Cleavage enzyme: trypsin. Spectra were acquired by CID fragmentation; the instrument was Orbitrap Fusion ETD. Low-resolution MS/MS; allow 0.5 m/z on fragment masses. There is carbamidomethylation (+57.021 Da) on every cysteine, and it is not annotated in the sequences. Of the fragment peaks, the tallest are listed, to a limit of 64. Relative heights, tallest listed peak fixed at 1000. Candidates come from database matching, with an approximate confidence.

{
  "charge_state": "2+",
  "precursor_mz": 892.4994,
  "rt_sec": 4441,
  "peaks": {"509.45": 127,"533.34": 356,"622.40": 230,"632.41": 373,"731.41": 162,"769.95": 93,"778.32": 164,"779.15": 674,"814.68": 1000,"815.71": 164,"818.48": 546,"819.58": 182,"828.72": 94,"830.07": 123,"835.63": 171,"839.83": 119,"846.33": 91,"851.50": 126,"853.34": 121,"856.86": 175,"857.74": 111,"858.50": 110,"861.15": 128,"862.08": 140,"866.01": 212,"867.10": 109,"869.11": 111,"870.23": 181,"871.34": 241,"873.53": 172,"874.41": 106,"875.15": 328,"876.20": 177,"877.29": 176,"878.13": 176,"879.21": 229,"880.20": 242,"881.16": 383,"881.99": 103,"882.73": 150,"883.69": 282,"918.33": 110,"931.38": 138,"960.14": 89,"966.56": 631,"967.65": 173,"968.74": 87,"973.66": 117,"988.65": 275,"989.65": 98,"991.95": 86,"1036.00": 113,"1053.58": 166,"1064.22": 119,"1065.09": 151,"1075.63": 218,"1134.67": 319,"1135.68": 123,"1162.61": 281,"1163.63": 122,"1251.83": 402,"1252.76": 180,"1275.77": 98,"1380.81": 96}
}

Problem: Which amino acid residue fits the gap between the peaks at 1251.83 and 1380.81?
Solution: A residue mass of 129.04, that of glutamate (E), matches the observed gap of 128.98.

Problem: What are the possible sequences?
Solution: (carb)-IAPALISSGISVVEQEK, probability 90%

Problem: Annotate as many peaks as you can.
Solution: y4 = 533.34; y5 = 632.41; y6 = 731.41; y7 = 818.48; y9 = 988.65; y10 = 1075.63; y11 = 1162.61; y12 = 1275.77; y15^2+ = 779.15; y16^2+ = 814.68; b5 = 509.45; b6 = 622.40; b10 = 966.56; b11 = 1053.58; b13 = 1251.83; b14 = 1380.81; b12-H2O = 1134.67; prec-H2O^2+ = 883.69; y7 M+1 = 819.58; b10 M+1 = 967.65; y9 M+1 = 989.65; b12-H2O M+1 = 1135.68; y11 M+1 = 1163.63; b13 M+1 = 1252.76

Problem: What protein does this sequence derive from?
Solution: Gamma-enolase (Eno2, P17183), residues 73 to 89.